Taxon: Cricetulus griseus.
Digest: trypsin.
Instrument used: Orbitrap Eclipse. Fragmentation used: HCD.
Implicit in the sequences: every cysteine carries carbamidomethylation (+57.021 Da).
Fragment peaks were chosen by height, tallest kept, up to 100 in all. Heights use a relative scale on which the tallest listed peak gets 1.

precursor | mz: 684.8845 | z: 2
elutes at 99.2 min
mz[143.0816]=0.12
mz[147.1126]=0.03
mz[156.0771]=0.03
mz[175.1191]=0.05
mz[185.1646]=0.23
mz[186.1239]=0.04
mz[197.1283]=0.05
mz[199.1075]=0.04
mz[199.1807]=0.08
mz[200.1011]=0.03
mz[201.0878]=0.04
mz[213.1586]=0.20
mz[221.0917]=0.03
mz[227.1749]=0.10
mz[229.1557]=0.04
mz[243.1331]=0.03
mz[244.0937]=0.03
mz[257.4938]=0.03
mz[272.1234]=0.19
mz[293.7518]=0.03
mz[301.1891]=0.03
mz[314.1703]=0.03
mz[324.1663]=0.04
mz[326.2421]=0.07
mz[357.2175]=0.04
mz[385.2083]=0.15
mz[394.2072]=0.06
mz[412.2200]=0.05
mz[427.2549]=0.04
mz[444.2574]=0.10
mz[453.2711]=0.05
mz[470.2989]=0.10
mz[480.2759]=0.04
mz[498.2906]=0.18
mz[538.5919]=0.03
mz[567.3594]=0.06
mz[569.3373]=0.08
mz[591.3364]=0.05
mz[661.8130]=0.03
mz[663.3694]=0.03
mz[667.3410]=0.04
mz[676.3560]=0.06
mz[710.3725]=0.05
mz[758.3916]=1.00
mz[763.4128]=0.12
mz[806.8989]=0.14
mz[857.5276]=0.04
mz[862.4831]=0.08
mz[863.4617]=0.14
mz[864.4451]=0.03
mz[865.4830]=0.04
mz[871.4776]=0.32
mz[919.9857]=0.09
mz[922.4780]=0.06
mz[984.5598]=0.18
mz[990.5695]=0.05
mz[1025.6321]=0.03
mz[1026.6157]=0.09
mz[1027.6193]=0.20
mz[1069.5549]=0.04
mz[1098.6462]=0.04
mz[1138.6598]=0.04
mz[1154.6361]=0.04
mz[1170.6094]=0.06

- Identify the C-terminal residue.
  Arginine (R).

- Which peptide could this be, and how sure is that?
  {"AAELLLPAASAWR": "99%"}

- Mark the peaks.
  758.3916 → y7
871.4776 → y8
272.1234 → b3
984.5598 → y9
498.2906 → b5
385.2083 → b4
143.0816 → b2
227.1749 → LL internal
470.2989 → a5
199.1807 → LL-CO internal
175.1191 → y1
990.5695 → b11-H2O
480.2759 → b5-H2O
427.2549 → AELL internal
201.0878 → AE internal
243.1331 → EL internal
314.1703 → AEL internal